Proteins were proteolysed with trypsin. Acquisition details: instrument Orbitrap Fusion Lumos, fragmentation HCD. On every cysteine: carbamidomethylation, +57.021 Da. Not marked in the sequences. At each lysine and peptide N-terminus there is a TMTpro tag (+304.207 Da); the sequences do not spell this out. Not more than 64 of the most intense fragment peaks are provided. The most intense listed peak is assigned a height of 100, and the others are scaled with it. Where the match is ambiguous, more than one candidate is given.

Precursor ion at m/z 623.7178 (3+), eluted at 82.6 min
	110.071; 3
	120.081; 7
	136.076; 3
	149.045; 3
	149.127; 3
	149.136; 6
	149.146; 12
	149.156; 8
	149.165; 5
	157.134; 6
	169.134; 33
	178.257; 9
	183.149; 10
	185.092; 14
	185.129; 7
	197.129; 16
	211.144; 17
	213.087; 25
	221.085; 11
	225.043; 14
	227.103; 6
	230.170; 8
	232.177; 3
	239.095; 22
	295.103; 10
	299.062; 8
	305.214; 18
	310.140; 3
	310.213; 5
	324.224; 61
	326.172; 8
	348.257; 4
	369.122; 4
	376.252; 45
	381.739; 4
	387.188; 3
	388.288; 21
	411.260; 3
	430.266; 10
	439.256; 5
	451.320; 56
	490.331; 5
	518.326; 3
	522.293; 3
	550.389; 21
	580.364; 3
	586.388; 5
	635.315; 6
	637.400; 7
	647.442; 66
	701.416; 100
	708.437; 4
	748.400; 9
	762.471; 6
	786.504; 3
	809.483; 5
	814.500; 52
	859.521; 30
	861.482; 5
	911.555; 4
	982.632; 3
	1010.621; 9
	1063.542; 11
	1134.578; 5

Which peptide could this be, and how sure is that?
APLDIPVPDPVK [99%]

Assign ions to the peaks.
internal PV-CO (169.134) | internal PL-CO (183.149) | internal PD-CO (185.092) | internal PV (197.129) | internal PL (211.144) | internal PD (213.087) | tag ion (305.214) | internal PDP (310.140) | internal IPV (310.213) | y3²⁺ (324.224) | internal PLD (326.172) | a1 (348.257) | b1 (376.252) | y4²⁺ (381.739) | y5²⁺ (430.266) | internal PLDI (439.256) | y1 (451.320) | y2 (550.389) | b3 (586.388) | y3 (647.442) | b4 (701.416) | y4 (762.471) | a5 (786.504) | b5 (814.500) | y5 (859.521) | b6 (911.555) | a7 (982.632) | b7 (1010.621)